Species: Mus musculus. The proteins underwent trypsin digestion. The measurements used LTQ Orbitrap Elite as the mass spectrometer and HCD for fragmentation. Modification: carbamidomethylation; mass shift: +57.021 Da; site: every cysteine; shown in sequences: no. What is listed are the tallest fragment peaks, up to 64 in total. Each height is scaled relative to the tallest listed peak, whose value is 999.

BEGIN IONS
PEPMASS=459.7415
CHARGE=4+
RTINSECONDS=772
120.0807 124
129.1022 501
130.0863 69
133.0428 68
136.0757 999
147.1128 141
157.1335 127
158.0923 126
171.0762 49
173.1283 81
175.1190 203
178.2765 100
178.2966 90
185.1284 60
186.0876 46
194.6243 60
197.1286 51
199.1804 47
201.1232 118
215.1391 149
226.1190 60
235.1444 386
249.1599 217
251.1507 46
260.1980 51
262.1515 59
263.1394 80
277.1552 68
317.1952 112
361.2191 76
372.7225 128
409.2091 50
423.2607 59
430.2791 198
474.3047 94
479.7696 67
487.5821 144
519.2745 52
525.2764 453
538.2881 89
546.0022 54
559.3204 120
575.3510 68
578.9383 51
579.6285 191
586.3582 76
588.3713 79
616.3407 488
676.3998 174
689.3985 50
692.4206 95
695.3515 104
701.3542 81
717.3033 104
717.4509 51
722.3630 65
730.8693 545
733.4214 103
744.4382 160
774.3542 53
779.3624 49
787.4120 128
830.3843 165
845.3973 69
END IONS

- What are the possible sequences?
  VYLACRDVDKGELAAR, 99%

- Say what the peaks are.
  133.0428: imm C(cam) | 136.0757: imm Y | 157.1335: LA-CO internal | 158.0923: y1-NH3 | 175.1190: y1 | 185.1284: LA internal | 235.1444: a2 | 249.1599: YL-CO internal | 263.1394: b2 | 277.1552: YL internal | 317.1952: y3 | 372.7225: y7^2 | 430.2791: y4 | 479.7696: y9^2 | 487.5821: y13^3 | 525.2764: y14^3 | 559.3204: y5 | 579.6285: y15^3 | 616.3407: y6 | 695.3515: y12^2 | 730.8693: y13^2 | 744.4382: y7 | 787.4120: y14^2